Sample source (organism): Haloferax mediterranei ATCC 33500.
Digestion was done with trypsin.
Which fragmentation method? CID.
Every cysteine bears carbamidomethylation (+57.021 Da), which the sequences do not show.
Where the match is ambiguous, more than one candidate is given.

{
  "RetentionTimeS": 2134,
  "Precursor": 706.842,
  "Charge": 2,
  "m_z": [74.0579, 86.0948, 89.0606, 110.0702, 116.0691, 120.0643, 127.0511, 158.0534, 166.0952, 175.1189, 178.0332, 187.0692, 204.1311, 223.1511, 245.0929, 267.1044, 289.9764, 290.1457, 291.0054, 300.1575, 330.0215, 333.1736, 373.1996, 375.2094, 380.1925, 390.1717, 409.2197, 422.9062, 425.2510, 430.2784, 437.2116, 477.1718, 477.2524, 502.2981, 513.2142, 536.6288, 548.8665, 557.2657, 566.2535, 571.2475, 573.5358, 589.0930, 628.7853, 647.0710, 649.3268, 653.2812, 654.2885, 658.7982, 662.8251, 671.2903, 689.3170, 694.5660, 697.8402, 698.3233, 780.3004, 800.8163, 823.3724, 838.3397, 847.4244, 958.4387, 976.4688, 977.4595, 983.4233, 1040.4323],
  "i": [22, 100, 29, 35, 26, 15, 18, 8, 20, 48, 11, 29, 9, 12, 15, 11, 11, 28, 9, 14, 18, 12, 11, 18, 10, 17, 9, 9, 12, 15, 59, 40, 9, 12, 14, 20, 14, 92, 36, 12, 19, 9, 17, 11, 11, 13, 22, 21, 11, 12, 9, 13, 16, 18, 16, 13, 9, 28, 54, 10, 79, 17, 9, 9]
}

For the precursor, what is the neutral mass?
Taking the proton mass 1.00728 off the m/z and then multiplying by 2 gives 1411.669 Da.

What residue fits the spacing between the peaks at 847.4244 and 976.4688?
The step is 129.0444; glutamate (E) has residue mass 129.0426 and matches it.

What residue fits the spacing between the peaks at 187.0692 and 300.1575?
Delta = 113.0883; match: leucine or isoleucine (L/I) (residue mass 113.0841).

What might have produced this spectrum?
DALHESGNSVLDR (prob. 0.99)

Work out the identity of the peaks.
86.0948 is imm L/I; 110.0702 is imm H; 175.1189 is y1; 187.0692 is b2; 290.1457 is y2; 300.1575 is b3; 380.1925 is internal-LHE; 409.2197 is a4; 437.2116 is b4; 502.2981 is y4; 557.2657 is y10++; 566.2535 is b5; 649.3268 is y12++; 653.2812 is b6; 697.8402 is precursor-H2O++; 698.3233 is precursor-NH3++; 847.4244 is y8; 976.4688 is y9